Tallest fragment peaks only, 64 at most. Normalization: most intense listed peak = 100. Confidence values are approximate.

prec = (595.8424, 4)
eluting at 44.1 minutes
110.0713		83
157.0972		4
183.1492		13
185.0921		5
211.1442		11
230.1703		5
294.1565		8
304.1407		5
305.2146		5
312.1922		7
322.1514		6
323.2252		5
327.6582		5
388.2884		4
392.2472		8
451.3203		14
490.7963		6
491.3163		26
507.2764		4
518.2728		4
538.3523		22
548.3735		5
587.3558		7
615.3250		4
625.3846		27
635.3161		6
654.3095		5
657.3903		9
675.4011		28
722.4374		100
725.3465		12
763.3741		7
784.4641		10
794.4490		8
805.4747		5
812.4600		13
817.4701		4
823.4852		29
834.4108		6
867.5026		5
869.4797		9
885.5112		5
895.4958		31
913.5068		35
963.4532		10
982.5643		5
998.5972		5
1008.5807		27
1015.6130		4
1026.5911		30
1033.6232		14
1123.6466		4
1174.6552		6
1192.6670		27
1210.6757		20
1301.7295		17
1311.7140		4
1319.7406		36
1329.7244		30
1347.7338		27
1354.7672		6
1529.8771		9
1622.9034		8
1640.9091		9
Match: [TMTpro]-SVPSHTLPSHPLTPSSK[TMTpro]
Reliability: 99%
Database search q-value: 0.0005 | From protein: Rho guanine nucleotide exchange factor 7 (Arhgef7, O55043) | Organism: Rattus norvegicus | Measured neutral mass: 2379.340 Da | Order not shown by the fragments: P3-S4, P11-L12
Annotation:
451.3203 → y(1)
538.3523 → y(2)
625.3846 → y(3)
722.4374 → y(4)
823.4852 → y(5)
1033.6232 → y(7)
1354.7672 → y(10)
392.2472 → b(1)
491.3163 → b(2)
675.4011 → b(4)
812.4600 → b(5)
913.5068 → b(6)
1026.5911 → b(7)
1123.6466 → b(8)
1210.6757 → b(9)
1347.7338 → b(10)
805.4747 → y(5)-H2O
1015.6130 → y(7)-H2O
657.3903 → b(4)-H2O
794.4490 → b(5)-H2O
895.4958 → b(6)-H2O
1008.5807 → b(7)-H2O
1192.6670 → b(9)-H2O
1329.7244 → b(10)-H2O
1640.9091 → b(13)-H2O
869.4797 → b(14)-H2O++
784.4641 → a(5)
885.5112 → a(6)
998.5972 → a(7)
1319.7406 → a(10)
157.0972 → int. PS-CO
183.1492 → int. LP-CO
185.0921 → int. PS
211.1442 → int. LP
304.1407 → int. PSH-H2O
312.1922 → int. TLP
322.1514 → int. PSH
110.0713 → H immonium
305.2146 → cleaved tag

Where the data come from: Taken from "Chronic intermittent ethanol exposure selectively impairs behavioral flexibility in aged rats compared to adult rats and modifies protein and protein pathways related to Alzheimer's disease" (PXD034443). The sample originates from Rattus norvegicus. Conditions of this sample: material: hippocampus; time: young adult (8 weeks old at start); tmt mix: ethanol gavage and water gavage rats; fraction: 10. Proteins were proteolysed with trypsin. Source instrument: Q Exactive HF.